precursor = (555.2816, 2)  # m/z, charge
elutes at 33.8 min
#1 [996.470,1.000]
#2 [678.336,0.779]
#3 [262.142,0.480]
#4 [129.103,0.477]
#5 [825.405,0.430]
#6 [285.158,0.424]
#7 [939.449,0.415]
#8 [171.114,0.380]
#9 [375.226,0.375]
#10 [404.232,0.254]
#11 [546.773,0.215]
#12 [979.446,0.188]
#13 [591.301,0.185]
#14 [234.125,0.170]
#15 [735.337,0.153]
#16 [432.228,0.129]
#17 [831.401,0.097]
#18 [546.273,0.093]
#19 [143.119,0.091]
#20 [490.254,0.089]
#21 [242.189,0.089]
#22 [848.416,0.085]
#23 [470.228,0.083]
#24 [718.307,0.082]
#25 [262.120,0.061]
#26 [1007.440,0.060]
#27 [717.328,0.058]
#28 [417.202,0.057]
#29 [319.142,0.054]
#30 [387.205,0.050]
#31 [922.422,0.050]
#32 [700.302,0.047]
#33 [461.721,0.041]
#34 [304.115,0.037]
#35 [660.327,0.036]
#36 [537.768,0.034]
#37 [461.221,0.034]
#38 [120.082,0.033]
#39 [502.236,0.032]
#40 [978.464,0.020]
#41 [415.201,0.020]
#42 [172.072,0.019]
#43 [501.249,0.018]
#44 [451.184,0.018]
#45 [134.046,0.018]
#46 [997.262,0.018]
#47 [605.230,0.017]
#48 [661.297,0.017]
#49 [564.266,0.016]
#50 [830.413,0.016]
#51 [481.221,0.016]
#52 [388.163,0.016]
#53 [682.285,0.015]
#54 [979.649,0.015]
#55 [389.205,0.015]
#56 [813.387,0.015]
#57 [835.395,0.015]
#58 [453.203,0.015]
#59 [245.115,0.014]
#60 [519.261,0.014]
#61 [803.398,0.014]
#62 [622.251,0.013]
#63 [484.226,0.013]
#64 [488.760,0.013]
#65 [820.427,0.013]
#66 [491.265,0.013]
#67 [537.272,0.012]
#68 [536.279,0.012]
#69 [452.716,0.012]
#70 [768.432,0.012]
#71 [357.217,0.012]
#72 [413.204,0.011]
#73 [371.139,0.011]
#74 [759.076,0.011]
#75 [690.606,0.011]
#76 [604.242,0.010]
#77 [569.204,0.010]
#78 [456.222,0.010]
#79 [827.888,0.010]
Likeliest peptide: IGNFSTDIKD 99%
Mods: none; Monoisotopic mass: 1108.5401 Da; Precursor mass error: +7.7 ppm; Intensity explained: 87%; Species: Homo sapiens; Neutral mass: 1108.549 Da
Assigned peaks: y(1) (134.046), y(2) (262.142), y(3) (375.226), y(4) (490.254), y(5) (591.301), y(6) (678.336), y(7) (825.405), y(7)^2 (413.204), y(8) (939.449), y(8)^2 (470.228), y(9) (996.470), b(2) (171.114), b(3) (285.158), b(4) (432.228), b(5) (519.261), b(7) (735.337), b(8) (848.416), b(9)^2 (488.760), y(2)-NH3 (245.115), y(3)-H2O (357.217), y(6)-H2O (660.327), y(8)-NH3 (922.422), y(8)-H2O^2 (461.221), y(9)-H2O (978.464), y(9)-NH3 (979.446), b(4)-NH3 (415.201), b(5)-H2O (501.249), b(5)-NH3 (502.236), b(7)-H2O (717.328), b(7)-NH3 (718.307), b(8)-H2O (830.413), b(8)-NH3 (831.401), a(2) (143.119), a(4) (404.232), a(5) (491.265), a(8) (820.427), parent-H2O^2 (546.273), parent-NH3^2 (546.773), int. GN (172.072), int. NF-CO (234.125), int. IK (242.189), int. NF (262.120), int. STD (304.115), int. GNF (319.142), int. STDI (417.202), int. FSTD (451.184), immonium F (120.082)

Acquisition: The sample under study is from Homo sapiens. The technique used to fragment the peptides was HCD.